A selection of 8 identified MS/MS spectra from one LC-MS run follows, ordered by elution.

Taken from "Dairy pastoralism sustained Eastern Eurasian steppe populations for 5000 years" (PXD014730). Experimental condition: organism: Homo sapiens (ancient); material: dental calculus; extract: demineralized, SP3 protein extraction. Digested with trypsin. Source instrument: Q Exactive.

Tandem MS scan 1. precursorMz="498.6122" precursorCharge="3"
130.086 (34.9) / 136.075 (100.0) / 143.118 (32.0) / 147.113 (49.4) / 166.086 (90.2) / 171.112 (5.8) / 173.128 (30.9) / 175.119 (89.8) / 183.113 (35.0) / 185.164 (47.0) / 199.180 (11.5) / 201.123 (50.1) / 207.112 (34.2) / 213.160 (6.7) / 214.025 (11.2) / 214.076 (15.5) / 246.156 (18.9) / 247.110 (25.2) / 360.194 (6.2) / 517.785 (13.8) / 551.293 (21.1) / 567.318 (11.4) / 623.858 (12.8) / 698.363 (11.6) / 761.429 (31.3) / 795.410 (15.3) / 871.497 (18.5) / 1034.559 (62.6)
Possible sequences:
  VM[+15.9949]LVYGTRPEAIK with an M+1 precursor: fairly confident
Modifications: oxidation on M2; Monoisotopic mass: 1491.8119 Da; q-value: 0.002; Observed mass: 1492.815 Da (M+1 peak)
Fragment annotation: Y immonium at 136.075; y9 at 1034.559; y1 at 147.113; b2-CH4SO at 183.113; y1-NH3 at 130.086; b2 at 247.110; y8 at 871.497; y9++ at 517.785; y11++ at 623.858; y10++ at 567.318; b3 at 360.194

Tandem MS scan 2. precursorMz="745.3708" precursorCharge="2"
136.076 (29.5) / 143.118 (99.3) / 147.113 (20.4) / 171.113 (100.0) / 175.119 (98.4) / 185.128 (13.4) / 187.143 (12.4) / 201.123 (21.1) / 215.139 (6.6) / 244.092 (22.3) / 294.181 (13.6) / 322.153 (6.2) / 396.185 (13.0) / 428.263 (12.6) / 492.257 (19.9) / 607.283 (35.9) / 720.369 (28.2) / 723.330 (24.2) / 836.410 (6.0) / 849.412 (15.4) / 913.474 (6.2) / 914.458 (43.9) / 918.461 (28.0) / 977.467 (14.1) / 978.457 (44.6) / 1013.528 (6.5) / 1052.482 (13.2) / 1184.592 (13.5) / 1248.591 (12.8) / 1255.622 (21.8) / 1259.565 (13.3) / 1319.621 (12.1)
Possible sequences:
  AVAGNVEQ[+0.9840]LDAVM[+15.9949]R: confident
Modifications: deamidation on Q8 and oxidation on M13; Monoisotopic mass: 1488.7242 Da; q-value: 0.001; Observed mass: 1488.727 Da
Fragment annotation: b2 at 171.113; a2 at 143.118; y1 at 175.119; y8 at 978.457; y8-CH4SO at 914.458; y5 at 607.283; y6 at 720.369; y12-CH4SO at 1255.622; y4 at 492.257; y7 at 849.412; y11-CH4SO at 1184.592; b11-NH3 at 1052.482; b5-NH3 at 396.185; y11 at 1248.591; y4-CH4SO at 428.263; y12 at 1319.621; y9-CH4SO at 1013.528; y2 at 322.153

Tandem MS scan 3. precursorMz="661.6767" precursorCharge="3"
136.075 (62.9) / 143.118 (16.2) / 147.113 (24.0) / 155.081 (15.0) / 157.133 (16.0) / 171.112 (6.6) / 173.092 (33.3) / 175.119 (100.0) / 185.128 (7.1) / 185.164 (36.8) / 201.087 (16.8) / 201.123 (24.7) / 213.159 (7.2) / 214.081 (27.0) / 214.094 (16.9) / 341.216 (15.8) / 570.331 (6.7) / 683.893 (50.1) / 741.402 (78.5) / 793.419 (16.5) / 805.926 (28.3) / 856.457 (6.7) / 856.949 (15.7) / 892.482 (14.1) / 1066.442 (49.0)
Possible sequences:
  EAATEN[+0.9840]NIGVLEPVDRVR: fairly confident
Modifications: deamidation on N6; Monoisotopic mass: 1982.0069 Da; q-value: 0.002; Observed mass: 1982.008 Da
Fragment annotation: y1 at 175.119; y13++ at 741.402; y12++ at 683.893; int(VL-CO) at 185.164; a2 at 173.092; y14++ at 805.926; b2 at 201.087; int(IG-CO) at 143.118; int(VL) at 213.159; y15++ at 856.457; y10++ at 570.331; int(IG) at 171.112

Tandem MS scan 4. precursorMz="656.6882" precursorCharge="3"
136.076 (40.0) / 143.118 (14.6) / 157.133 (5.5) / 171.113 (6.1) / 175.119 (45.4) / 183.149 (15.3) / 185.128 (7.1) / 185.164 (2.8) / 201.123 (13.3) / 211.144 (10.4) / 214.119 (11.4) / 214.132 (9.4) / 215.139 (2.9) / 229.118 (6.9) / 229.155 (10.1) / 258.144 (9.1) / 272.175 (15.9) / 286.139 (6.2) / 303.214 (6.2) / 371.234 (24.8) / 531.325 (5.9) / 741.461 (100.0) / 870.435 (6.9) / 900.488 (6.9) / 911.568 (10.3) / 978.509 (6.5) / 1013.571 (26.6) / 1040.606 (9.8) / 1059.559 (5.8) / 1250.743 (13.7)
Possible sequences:
  GDLGVEM[+15.9949]PLEAVPLVQ[+0.9840]KR: fairly confident
Modifications: oxidation on M7 and deamidation on Q16; Monoisotopic mass: 1967.0398 Da; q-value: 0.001; Observed mass: 1967.043 Da
Fragment annotation: y6 at 741.461; y1 at 175.119; y6++ at 371.234; int(PL-CO) at 183.149; int(LG-CO) at 143.118; y11 at 1250.743; int(DL-CO) at 201.123; int(PL) at 211.144; y8 at 911.568; y9 at 1040.606; a3 at 258.144; int(DL) at 229.118; y2 at 303.214; b3 at 286.139; int(LG) at 171.113; y4 at 531.325

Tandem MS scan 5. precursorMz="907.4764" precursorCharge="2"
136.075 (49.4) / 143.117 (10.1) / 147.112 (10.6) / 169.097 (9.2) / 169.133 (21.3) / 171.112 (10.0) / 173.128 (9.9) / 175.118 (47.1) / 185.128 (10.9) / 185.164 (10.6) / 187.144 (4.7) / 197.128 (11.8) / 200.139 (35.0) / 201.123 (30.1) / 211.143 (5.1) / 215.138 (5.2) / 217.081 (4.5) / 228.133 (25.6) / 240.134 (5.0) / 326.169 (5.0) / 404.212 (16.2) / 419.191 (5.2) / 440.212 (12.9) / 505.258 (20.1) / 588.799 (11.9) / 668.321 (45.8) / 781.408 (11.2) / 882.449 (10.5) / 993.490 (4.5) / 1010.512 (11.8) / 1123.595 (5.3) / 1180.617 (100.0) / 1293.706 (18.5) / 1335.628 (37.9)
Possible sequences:
  VGFDTLGLQTYLTAGEK with an M+1 precursor: confident
Modifications: none; Monoisotopic mass: 1811.9305 Da; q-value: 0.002; Observed mass: 1812.938 Da (M+1 peak)
Fragment annotation: y11 at 1180.617; Y immonium at 136.075; y5 at 505.258; y12 at 1293.706; y4 at 404.212; int(TL-H2O) at 197.128; y9 at 1010.512; y7 at 781.408; y1 at 147.112; y8 at 882.449; int(LG-CO) at 143.117; int(LG) at 171.112; y10 at 1123.595; b4 at 419.191; int(TL) at 215.138; int(TL-CO) at 187.144; y9-NH3 at 993.490; int(DT) at 217.081

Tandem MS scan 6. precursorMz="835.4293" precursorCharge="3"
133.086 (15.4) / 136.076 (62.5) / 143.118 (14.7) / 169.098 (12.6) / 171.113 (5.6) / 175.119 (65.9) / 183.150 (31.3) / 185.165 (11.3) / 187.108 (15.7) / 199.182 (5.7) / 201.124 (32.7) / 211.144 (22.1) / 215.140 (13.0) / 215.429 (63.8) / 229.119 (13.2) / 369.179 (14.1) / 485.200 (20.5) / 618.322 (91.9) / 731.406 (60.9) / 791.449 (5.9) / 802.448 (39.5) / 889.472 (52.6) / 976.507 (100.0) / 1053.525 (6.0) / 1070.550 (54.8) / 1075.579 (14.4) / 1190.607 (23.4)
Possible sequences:
  TKEPGSGGEPLFLDVSSAIGESVAR with an M+1 precursor: fairly confident
Modifications: none; Monoisotopic mass: 2502.2602 Da; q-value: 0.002; Observed mass: 2503.266 Da (M+1 peak)
Fragment annotation: y10 at 976.507; y6 at 618.322; y1 at 175.119; y7 at 731.406; y9 at 889.472; y8 at 802.448; int(LD-CO) at 201.124; int(PL-CO) at 183.150; y12 at 1190.607; int(PL) at 211.144; int(PGSGGE) at 485.200; int(VS) at 187.108; int(IG-CO) at 143.118; y11 at 1075.579; int(LD) at 229.119; int(VS-H2O) at 169.098; b11 at 1053.525; int(IG) at 171.113

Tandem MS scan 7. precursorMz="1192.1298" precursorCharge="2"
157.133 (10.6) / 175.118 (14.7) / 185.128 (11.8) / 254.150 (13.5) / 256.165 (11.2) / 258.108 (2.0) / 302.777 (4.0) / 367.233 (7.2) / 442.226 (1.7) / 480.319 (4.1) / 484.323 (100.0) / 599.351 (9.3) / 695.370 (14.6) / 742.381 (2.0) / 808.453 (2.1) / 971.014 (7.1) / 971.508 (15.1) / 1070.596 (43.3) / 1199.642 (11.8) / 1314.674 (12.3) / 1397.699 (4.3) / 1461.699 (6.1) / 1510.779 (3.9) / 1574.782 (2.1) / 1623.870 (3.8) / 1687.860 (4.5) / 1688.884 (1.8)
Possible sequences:
  ALAADPGVLLM[+15.9949]DEPFGAVDPLVR with an M+1 precursor: confident
Modifications: oxidation on M11; Monoisotopic mass: 2381.2301 Da; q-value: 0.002; Observed mass: 2382.245 Da (M+1 peak)
Fragment annotation: y4 at 484.323; y10 at 1070.596; y18++ 13C at 971.508; y1 at 175.118; b8 at 695.370; int(PGV) at 254.150; y12 at 1314.674; y11 at 1199.642; b2 at 185.128; b3 at 256.165; a2 at 157.133; y5 at 599.351; int(PGVL) at 367.233; y18++ at 971.014; y13 at 1461.699; y15 at 1687.860; y13-CH4SO at 1397.699; int(PGVLL) at 480.319; y14-CH4SO at 1510.779; y15-CH4SO at 1623.870; y14 at 1574.782; b9 at 808.453; int(AAD) at 258.108; b5 at 442.226

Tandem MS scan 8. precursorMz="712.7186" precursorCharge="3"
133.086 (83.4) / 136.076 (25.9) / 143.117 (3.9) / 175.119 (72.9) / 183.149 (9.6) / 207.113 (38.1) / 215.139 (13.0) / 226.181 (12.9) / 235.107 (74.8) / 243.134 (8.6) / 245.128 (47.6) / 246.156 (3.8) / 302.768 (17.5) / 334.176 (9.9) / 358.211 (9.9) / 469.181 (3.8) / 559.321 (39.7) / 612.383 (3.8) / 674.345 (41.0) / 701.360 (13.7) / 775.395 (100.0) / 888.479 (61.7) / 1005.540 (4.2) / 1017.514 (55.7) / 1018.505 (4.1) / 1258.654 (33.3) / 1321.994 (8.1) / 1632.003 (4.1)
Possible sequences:
  YAVPFLSVGALEITDEAIAR with an M+1 precursor: confident
Modifications: none; Monoisotopic mass: 2134.1310 Da; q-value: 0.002; Observed mass: 2135.134 Da (M+1 peak)
Fragment annotation: y7 at 775.395; b2 at 235.107; y1 at 175.119; y8 at 888.479; y9 at 1017.514; int(PF) at 245.128; y6 at 674.345; y5 at 559.321; a2 at 207.113; y12 at 1258.654; Y immonium at 136.076; int(IT) at 215.139; int(PFL) at 358.211; b3 at 334.176; int(LE) at 243.134; b10 at 1005.540; y2 at 246.156